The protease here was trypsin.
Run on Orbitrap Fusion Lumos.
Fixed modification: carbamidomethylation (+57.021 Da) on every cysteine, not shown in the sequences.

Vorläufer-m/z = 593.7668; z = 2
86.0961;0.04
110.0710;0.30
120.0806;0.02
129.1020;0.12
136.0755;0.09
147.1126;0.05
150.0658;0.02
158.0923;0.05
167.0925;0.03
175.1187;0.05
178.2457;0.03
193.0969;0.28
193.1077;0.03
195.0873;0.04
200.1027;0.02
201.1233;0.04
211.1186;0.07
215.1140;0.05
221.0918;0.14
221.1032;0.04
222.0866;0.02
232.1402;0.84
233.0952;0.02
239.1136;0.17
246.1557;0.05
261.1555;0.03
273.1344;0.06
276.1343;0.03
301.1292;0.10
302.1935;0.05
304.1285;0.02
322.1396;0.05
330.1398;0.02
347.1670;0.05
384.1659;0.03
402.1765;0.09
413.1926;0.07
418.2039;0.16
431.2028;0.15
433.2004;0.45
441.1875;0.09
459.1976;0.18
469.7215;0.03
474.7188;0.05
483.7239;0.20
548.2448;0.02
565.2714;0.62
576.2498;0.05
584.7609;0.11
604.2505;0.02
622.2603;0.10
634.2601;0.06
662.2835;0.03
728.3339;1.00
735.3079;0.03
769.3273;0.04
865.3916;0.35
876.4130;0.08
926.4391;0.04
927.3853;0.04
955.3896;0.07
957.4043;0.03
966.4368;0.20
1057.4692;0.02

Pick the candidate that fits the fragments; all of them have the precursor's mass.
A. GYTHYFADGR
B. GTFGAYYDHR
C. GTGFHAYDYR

Option A. Ion types: b and y; matched: 16 for A, 1 for B and 1 for C.

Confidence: 99%
Labelled peaks: immonium H (110.0710), immonium F (120.0806), immonium Y (136.0755), y1-NH3 (158.0923), y1 (175.1187), a2 (193.0969), int(TH-CO) (211.1186), y2-NH3 (215.1140), b2 (221.0918), int(TH-H2O) (221.1032), y2 (232.1402), int(TH) (239.1136), int(HY-CO) (273.1344), int(HY) (301.1292), b3-H2O (304.1285), b3 (322.1396), y3-NH3 (330.1398), y3 (347.1670), int(YTH-H2O) (384.1659), int(YTH) (402.1765), y4 (418.2039), a4 (431.2028), y7^2 (433.2004), b4-H2O (441.1875), b4 (459.1976), y8-H2O^2 (474.7188), y8^2 (483.7239), y5-NH3 (548.2448), y5 (565.2714), precursor-H2O^2 (584.7609), b5-H2O (604.2505), b5 (622.2603), y6 (728.3339), b6 (769.3273), y7 (865.3916), b8 (955.3896), y8 (966.4368)